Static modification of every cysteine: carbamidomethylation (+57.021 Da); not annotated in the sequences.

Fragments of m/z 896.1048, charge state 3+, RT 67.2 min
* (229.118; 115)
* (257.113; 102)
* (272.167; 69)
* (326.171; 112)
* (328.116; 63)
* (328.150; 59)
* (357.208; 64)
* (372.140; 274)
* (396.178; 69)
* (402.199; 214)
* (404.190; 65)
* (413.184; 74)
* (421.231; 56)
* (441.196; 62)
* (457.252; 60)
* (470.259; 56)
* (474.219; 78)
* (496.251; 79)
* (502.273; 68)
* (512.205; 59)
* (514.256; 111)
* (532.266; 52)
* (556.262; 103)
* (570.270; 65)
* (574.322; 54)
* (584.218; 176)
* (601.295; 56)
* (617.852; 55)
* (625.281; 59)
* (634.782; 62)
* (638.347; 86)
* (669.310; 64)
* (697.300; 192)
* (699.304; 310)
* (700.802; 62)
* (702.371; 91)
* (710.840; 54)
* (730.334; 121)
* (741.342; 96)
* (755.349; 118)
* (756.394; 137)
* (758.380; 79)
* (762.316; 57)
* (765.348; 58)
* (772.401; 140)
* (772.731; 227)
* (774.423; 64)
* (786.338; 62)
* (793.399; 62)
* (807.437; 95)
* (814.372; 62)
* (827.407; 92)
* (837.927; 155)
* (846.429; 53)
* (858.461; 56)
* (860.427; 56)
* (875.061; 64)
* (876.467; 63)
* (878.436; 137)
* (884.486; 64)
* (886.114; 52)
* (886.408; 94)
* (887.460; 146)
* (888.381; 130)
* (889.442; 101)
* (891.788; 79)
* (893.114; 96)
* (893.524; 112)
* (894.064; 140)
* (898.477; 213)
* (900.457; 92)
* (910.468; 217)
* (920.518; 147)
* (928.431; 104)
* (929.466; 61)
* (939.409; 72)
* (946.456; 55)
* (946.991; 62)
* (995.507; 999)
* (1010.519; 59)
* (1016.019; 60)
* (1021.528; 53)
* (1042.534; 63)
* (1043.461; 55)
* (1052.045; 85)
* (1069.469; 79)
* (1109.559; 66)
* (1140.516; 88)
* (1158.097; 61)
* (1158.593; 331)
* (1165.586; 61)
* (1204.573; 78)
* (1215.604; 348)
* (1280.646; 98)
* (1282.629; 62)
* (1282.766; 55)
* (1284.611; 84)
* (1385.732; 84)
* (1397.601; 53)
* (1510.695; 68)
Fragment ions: y8 910.468, y13^2 756.394, y14^2 837.927, y17^2 995.507, y18^2 1052.045, y19^2 1109.559, y20^2 1158.097, y21^2 1215.604, b2 257.113, b3 372.140, b5 584.218, b6 697.300, b21-18^2 1204.573, a2 229.118, a6 669.310, internal-PDL 326.171, internal-DPD 328.116, internal-DPDL 441.196
Best match: [+26.0157]-TEDPDLPAFYYDPLIHPISNTNK - 35%; else anything else - 65%

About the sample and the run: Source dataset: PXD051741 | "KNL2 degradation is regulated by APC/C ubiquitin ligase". The sample is from Arabidopsis thaliana. The sample: extract: IgG bead affinity purification, in-gel tryptic digest. Cleaved with trypsin. The mass spectrometer used for acquisition was maXis.